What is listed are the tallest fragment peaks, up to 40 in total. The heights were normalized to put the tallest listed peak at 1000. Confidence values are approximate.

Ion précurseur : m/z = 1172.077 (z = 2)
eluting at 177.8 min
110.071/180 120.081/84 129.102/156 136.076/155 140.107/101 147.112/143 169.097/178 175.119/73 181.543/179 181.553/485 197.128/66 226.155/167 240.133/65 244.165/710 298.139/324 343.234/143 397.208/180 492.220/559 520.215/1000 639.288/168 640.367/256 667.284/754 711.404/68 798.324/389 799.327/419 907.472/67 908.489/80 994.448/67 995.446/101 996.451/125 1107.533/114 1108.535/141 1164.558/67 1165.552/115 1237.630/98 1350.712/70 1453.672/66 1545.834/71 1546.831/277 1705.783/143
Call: LN[-17.0265]DGHFMPVLGFGTYAPAEVPK
How sure: 70%
Next best: none
Fragment annotation: imm H at 110.071 | imm F at 120.081 | y1-H2O at 129.102 | imm Y at 136.076 | y1 at 147.112 | internal-AP at 169.097 | internal-PV at 197.128 | y2-H2O at 226.155 | internal-APA at 240.133 | y2 at 244.165 | a3 at 298.139 | y3 at 343.234 | internal-PAEV at 397.208 | a5 at 492.220 | b5 at 520.215 | a6 at 639.288 | y6 at 640.367 | b6 at 667.284 | y7 at 711.404 | b7 at 798.324 | b9 at 994.448 | b10 at 1107.533 | b10 13C at 1108.535 | b11 at 1164.558 | y15 at 1545.834

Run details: Organisms in this study: Escherichia coli and Homo sapiens. Sample details: strain: A549; material: cells; treatment: 4% formaldehyde fixation; dose: 1 mM labeling reagent; time: 30 min labeling; medium: Ham's F-12K with 10% FBS. Digestion: trypsin. The mass spectrometer used was Orbitrap Eclipse, with HCD as the fragmentation method.